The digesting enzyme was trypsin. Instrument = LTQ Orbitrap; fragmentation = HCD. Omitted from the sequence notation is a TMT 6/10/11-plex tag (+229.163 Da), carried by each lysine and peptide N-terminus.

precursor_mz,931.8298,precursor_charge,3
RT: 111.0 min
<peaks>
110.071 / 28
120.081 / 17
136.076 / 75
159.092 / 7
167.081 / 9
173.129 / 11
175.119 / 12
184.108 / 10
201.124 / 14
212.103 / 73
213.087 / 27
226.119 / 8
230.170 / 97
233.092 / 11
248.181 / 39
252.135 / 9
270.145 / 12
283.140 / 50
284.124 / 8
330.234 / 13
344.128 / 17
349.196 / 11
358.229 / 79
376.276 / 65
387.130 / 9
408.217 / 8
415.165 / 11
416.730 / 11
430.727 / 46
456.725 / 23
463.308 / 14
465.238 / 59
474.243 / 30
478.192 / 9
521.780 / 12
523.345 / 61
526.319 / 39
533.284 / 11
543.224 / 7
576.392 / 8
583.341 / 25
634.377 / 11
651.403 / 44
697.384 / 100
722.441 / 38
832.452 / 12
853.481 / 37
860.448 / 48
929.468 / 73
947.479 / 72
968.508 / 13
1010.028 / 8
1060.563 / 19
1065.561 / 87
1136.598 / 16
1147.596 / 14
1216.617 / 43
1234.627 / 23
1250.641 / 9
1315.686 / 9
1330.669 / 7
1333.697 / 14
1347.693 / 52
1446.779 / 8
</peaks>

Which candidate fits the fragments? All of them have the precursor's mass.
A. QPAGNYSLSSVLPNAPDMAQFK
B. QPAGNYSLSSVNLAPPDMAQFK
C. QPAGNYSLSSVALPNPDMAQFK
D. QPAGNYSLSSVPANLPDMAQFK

Option A. Looking at matched b and y ions, we get 22 for A, 18 for B, 18 for C and 18 for D.

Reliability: very high, 99%
Ion assignments: imm. F 120.08; imm. Y 136.08; internal SL-CO 173.13; internal PN-CO 184.11; internal SL 201.12; internal PN 212.10; internal PD 213.09; internal PAG 226.12; tag ion 230.17; internal PNA 283.14; internal APD 284.12; a1 330.23; internal PDM 344.13; b1 358.23; y1 376.28; internal APDM 415.17; y2 523.35; b3 526.32; y7++ 533.28; internal PDMAQ 543.22; b4 583.34; y3-NH3 634.38; y3 651.40; b5 697.38; y4 722.44; a6 832.45; y5 853.48; b6 860.45; b7-H2O 929.47; b7 947.48; y6 968.51; b8 1060.56; y7 1065.56; y8 1136.60; b9 1147.60; b10-H2O 1216.62; b10 1234.63; y9 1250.64; b11-H2O 1315.69; y10-NH3 1330.67; b11 1333.70; y10 1347.69; b12 1446.78